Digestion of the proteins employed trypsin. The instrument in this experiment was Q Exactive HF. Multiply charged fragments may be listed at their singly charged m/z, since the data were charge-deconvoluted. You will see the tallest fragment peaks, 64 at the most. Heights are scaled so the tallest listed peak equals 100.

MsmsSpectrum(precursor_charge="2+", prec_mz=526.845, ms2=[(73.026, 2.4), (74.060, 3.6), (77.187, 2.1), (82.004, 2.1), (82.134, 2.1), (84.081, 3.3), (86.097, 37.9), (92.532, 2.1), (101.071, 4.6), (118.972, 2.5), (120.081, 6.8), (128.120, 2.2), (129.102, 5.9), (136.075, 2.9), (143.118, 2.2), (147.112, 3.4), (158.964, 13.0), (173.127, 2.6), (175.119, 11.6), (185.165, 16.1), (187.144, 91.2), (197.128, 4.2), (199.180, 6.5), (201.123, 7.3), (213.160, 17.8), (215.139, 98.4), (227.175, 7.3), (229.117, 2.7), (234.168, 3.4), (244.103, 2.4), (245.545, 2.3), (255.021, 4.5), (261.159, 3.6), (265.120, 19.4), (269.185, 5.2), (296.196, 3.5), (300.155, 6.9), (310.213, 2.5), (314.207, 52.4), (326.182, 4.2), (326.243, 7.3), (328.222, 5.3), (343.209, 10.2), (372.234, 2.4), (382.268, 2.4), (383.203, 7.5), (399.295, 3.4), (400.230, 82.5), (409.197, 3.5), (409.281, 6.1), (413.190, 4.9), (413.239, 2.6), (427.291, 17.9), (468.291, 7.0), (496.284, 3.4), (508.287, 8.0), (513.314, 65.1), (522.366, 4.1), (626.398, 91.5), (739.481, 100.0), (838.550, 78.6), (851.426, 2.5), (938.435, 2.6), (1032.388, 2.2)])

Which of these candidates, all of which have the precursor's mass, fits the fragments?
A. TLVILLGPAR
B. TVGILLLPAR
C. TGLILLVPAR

Answer: A
b and y ions matched: 10 for A, 3 for B and 2 for C.

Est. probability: 99%
Fragment ions: 74.06 a1+, 86.10 L/I immonium, 175.12 y1+, 185.17 int LV-CO, 187.14 a2+, 197.13 b2-H2O+, 199.18 int IL-CO, 213.16 int LV, 215.14 b2+, 227.18 int IL, 296.20 b3-H2O+, 314.21 b3+, 326.18 y3-NH3+, 326.24 int LVI, 343.21 y3+, 383.20 y4-NH3+, 399.30 a4+, 400.23 y4+, 409.28 b4-H2O+, 427.29 b4+, 496.28 y5-NH3+, 513.31 y5+, 522.37 b5-H2O+, 626.40 y6+, 739.48 y7+, 838.55 y8+